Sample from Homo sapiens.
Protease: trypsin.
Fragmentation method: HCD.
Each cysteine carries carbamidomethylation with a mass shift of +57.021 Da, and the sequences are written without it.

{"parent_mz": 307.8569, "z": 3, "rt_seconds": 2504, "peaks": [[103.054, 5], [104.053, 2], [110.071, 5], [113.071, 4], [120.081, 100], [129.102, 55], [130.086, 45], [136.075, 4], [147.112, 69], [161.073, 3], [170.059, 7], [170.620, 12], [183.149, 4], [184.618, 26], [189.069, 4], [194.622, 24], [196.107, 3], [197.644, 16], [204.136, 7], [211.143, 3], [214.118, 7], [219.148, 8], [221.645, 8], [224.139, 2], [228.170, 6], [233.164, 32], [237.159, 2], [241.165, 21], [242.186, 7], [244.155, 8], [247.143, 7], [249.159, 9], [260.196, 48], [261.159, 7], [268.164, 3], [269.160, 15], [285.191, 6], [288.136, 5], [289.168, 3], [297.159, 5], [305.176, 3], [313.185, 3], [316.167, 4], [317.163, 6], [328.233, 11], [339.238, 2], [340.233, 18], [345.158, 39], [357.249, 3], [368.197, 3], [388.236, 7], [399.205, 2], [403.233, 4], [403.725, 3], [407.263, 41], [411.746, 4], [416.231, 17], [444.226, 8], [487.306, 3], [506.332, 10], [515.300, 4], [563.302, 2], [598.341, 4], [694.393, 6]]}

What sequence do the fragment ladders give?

The precursor is at m/z 307.8569, its charge is 3+, and its neutral mass is 920.549 Da.

y-ion series, C-terminus onward, starting at 19.018 (water plus a proton):
y1 147.112: +128.094 = K
y2 260.196: +113.084 = L/I
y3 407.263: +147.067 = F
y4 506.332: +99.069 = V
y6 694.393: +188.061 = a gap consistent with G + M, or S + T
The last y ion falls 227.16 short of MH+, which corresponds to a gap consistent with K + V

Start at 1.007 (a proton) and follow the b series from the N-terminus:
b2 228.170: +227.163 = a gap consistent with K + V
b3 285.191: +57.021 = G
b4 416.231: +131.040 = M
b5 515.300: +99.069 = V
The last b ion falls 388.25 short of MH+ minus water, which corresponds to a gap of unknown composition

Combined: (227.163 Da)GMVFLK. These steps give only the mass of each gap. I and L are not distinguished.

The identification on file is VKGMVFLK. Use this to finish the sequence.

The gap of 227.163 is VK, calculated 227.163.
The peptide's calculated mass is 920.552 Da.

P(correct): 0.99
Matched peaks: y1 +K 147.11, y2 +L 260.20, y3 +F 407.26, y3^2 204.14, y4 +V 506.33, y6 +GM 694.39, y7^2 +K 411.75, b2 +VK 228.17, b3 +G 285.19, b4 +M 416.23, b5 +V 515.30, y1-18 129.10, y1-17 130.09, y2-18 242.19, y7-17^2 403.23, b2-17 211.14, b3-17 268.16, b4-17 399.21, a4 388.24, a5 487.31, internal GM-28 161.07, internal GM 189.07, internal VF-28 219.15, internal FL-28 233.16, internal VF 247.14, internal FL 261.16, internal GMV 288.14, internal KGM 317.16, Imm-M 104.05, Imm-F 120.08